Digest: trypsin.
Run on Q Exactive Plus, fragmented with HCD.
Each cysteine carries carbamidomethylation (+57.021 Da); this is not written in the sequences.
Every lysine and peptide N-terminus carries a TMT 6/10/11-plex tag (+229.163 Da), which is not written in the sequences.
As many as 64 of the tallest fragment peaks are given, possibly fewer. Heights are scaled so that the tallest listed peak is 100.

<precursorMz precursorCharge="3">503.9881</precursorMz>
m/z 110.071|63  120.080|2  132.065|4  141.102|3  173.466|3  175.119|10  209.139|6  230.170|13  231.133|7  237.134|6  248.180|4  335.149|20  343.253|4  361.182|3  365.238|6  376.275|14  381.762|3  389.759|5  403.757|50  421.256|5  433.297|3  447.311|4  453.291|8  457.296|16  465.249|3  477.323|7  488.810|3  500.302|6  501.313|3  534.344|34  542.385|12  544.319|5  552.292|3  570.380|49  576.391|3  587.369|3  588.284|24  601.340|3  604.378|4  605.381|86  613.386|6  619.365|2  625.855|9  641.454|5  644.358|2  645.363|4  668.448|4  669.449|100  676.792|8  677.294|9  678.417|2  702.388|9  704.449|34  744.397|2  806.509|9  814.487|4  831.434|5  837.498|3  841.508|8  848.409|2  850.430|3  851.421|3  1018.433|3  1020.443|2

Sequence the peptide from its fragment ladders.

The precursor is at m/z 503.9881, its charge is 3+, and its neutral mass is 1508.942 Da.

Start at 19.018 (water plus a proton) and follow the y series from the C-terminus:
y1 376.275: +357.257 = K(+229.16)
y2 477.323: +101.048 = T
y3 534.344: +57.021 = G
y4 605.381: +71.037 = A
y5 704.449: +99.068 = V
y6 841.508: +137.059 = H
Whole peptide (MH+) minus the last y ion: 668.44 = a stretch that the mass alone does not identify

b fragments, read from the N-terminus, starting with one proton (1.007):
b1 343.253: +342.246 = L/I with the terminal +229.16
b2 457.296: +114.043 = N
b3 570.380: +113.084 = L/I
b4 669.449: +99.069 = V
b5 806.509: +137.060 = H

This spectrum was matched to LNIVHVAGTK, which has a computed mass of 1508.944 Da. The ladders do not distinguish L from I.

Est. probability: 0.99
Fragment annotation:
| m/z | ion |
|---|---|
| 669.45 | b4 |
| 605.38 | y4 |
| 110.07 | immonium H |
| 403.76 | b5^2+ |
| 570.38 | b3 |
| 534.34 | y3 |
| 704.45 | y5 |
| 457.30 | b2 |
| 376.28 | y1 |
| 230.17 | tag ion |
| 542.39 | a3 |
| 806.51 | b5 |
| 841.51 | y6 |
| 453.29 | b6^2+ |
| 477.32 | y2 |
| 209.14 | VH-CO internal |
| 237.13 | VH internal |
| 421.26 | y6^2+ |
| 641.45 | a4 |
| 343.25 | b1 |
| 587.37 | y4-H2O |
| 488.81 | b7^2+ |